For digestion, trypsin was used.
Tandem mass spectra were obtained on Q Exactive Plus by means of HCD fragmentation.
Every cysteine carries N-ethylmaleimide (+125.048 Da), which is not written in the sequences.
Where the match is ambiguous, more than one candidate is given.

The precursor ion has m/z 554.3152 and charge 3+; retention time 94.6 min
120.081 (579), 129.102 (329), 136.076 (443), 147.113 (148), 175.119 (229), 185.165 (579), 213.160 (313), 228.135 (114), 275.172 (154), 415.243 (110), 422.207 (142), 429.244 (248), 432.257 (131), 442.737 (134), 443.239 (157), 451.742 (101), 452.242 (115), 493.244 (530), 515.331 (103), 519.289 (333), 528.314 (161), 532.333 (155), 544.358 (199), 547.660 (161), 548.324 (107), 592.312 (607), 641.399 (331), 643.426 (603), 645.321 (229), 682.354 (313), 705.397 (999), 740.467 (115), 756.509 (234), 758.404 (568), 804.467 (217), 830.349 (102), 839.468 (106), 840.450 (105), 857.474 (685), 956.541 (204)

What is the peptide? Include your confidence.
VITKDSNVVLVAM[+15.9949]AGK
Match confidence: 99%

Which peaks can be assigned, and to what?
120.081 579 ?
129.102 329 y1-H2O
136.076 443 ?
147.113 148 y1
175.119 229 ?
185.165 579 a2
213.160 313 b2
228.135 114 ?
275.172 154 y3
415.243 110 ?
422.207 142 y4
429.244 248 b8++
432.257 131 ?
442.737 134 ?
443.239 157 ?
451.742 101 ?
452.242 115 ?
493.244 530 y5
515.331 103 ?
519.289 333 ?
528.314 161 y6-CH4SO
532.333 155 ?
544.358 199 ?
547.660 161 ?
548.324 107 ?
592.312 607 y6
641.399 331 y7-CH4SO
643.426 603 ?
645.321 229 ?
682.354 313 ?
705.397 999 y7
740.467 115 y8-CH4SO
756.509 234 ?
758.404 568 b7
804.467 217 y8
830.349 102 ?
839.468 106 b8-H2O
840.450 105 b8-NH3
857.474 685 b8
956.541 204 b9
Apparently also in the isolation window: QFHTDNSFYSASVR (3+), giving y1 175.12, y4 432.26, y5 519.29, y6 682.35, b7 830.35